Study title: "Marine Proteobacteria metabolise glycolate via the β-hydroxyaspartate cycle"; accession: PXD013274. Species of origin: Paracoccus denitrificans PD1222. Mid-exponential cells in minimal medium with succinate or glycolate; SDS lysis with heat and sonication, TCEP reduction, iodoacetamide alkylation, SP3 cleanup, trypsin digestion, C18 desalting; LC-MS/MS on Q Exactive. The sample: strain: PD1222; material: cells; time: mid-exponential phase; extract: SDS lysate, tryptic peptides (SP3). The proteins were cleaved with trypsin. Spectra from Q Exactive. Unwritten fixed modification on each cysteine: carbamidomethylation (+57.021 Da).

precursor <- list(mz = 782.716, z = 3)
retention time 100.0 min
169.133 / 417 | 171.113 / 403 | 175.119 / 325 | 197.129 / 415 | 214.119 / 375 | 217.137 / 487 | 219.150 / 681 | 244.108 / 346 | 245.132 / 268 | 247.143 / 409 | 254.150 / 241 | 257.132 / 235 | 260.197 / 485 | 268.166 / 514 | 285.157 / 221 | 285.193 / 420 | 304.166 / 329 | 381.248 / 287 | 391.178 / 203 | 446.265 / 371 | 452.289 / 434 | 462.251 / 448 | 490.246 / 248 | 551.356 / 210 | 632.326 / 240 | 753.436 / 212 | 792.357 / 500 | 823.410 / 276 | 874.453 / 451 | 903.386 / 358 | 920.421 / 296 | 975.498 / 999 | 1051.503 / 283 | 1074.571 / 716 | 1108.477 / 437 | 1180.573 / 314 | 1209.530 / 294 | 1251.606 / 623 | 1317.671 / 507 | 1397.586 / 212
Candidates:
* VAMPVALAPVGMTGMQCADGEIK [0.90]
PTMs: only the fixed ones; Matched intensity: 34%; Bonds covered: 10 of 22; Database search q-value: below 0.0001; Measured neutral mass: 2345.126 Da; Residues the ladder does not order: V1-A2, M3-A8, P9-V10, G11-M12, G14-M15, A18-D19, G20-E21, I22-K23
Matched peaks:
169.133 / 417 [?] | 171.113 / 403 [b2] | 175.119 / 325 [?] | 197.129 / 415 [?] | 214.119 / 375 [?] | 217.137 / 487 [?] | 219.150 / 681 [?] | 244.108 / 346 [?] | 245.132 / 268 [?] | 247.143 / 409 [?] | 254.150 / 241 [internal-PVG] | 257.132 / 235 [?] | 260.197 / 485 [y2] | 268.166 / 514 [internal-PVA] | 285.157 / 221 [?] | 285.193 / 420 [?] | 304.166 / 329 [?] | 381.248 / 287 [internal-PVAL] | 391.178 / 203 [?] | 446.265 / 371 [y4] | 452.289 / 434 [internal-PVALA] | 462.251 / 448 [?] | 490.246 / 248 [?] | 551.356 / 210 [?] | 632.326 / 240 [y6] | 753.436 / 212 [b8] | 792.357 / 500 [y7] | 823.410 / 276 [?] | 874.453 / 451 [?] | 903.386 / 358 [y8-NH3] | 920.421 / 296 [y8] | 975.498 / 999 [?] | 1051.503 / 283 [?] | 1074.571 / 716 [?] | 1108.477 / 437 [y10] | 1180.573 / 314 [?] | 1209.530 / 294 [y11] | 1251.606 / 623 [?] | 1317.671 / 507 [?] | 1397.586 / 212 [y13]
Probably mixed in: VFGWVTGDEEALLK/2 at m/z 782.40, with 247.143: b2, 304.166: b3, 490.246: b4, 874.453: y8, 975.498: y9, 1074.571: y10, 1317.671: y12